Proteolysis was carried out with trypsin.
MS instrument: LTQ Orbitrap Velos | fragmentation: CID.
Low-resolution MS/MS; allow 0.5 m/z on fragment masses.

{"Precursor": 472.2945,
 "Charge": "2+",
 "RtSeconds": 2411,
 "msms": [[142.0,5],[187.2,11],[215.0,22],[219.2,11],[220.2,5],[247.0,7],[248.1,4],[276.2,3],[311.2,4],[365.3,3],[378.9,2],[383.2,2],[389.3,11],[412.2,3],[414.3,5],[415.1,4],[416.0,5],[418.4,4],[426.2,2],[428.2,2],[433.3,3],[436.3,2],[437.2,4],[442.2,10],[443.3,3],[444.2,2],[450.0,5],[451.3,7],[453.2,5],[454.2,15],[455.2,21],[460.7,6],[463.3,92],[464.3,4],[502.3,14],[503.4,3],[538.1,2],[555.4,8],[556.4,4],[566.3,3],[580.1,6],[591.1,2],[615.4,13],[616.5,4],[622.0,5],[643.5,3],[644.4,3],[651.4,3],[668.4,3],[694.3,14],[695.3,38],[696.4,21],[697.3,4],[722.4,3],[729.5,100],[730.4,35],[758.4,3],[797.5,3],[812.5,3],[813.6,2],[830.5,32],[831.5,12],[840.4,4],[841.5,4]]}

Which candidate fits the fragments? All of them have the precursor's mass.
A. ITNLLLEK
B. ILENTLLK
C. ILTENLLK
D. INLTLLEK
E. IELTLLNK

Candidate A. Count the b and y ions that match: 13 for A, 3 for B, 4 for C, 9 for D and 3 for E.

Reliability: 99%
Annotated peaks: 276.2 y2; 389.3 y3; 502.3 y4; 615.4 y5; 729.5 y6; 830.5 y7; 215.0 b2; 442.2 b4; 555.4 b5; 668.4 b6; 797.5 b7; 812.5 y7-18; 311.2 b3-18; 651.4 b6-17; 187.2 a2; 414.3 a4; 463.3 precursor-18(2+); 443.3 b4 isotope; 503.4 y4 isotope; 556.4 b5 isotope; 616.5 y5 isotope; 730.4 y6 isotope; 831.5 y7 isotope